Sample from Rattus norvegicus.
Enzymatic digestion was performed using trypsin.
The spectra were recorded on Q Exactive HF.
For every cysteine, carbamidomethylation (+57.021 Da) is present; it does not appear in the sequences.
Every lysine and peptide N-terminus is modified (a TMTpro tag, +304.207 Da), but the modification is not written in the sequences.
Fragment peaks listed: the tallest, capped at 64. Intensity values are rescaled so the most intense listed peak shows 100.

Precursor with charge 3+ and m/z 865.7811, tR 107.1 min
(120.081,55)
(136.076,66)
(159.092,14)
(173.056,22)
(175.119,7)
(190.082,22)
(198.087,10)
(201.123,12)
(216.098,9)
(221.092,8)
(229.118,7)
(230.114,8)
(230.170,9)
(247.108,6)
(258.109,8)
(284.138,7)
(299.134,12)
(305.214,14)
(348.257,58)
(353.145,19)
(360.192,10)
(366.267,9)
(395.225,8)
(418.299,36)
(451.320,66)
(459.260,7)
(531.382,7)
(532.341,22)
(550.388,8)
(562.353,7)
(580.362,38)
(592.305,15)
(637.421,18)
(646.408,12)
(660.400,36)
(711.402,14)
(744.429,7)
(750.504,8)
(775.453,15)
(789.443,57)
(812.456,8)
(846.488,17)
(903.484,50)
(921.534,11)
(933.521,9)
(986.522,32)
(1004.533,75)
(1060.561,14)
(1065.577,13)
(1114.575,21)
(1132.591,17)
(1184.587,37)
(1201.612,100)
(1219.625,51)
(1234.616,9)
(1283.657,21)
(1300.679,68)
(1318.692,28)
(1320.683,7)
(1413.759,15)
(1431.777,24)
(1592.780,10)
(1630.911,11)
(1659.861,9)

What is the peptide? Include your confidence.
LNQENTQSVIYTVFTSLYGN (almost certain, 99%)

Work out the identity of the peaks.
| m/z | ion |
|---|---|
| 120.08 | Imm-F |
| 136.08 | Imm-Y |
| 173.06 | y2-NH3 |
| 190.08 | y2 |
| 198.09 | internal-NT-H2O |
| 201.12 | internal-TV |
| 216.10 | internal-NT |
| 221.09 | internal-YG |
| 230.11 | internal-TQ |
| 258.11 | internal-QE |
| 305.21 | cleaved tag |
| 353.15 | y3 |
| 418.30 | b1 |
| 532.34 | b2 |
| 660.40 | b3 |
| 789.44 | b4 |
| 903.48 | b5 |
| 986.52 | b6-H2O |
| 1004.53 | b6 |
| 1114.58 | b7-H2O |
| 1132.59 | b7 |
| 1201.61 | b8-H2O |
| 1219.63 | b8 |
| 1300.68 | b9-H2O |
| 1318.69 | b9 |
| 1413.76 | b10-H2O |
| 1431.78 | b10 |

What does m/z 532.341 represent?
The peak at m/z 532.341 is b2: the first 2 residues (LN), charge 1+.

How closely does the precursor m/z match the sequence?
The deviation from the calculated m/z of 865.7802 is +1.0 ppm.

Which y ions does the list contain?
y2 and y3.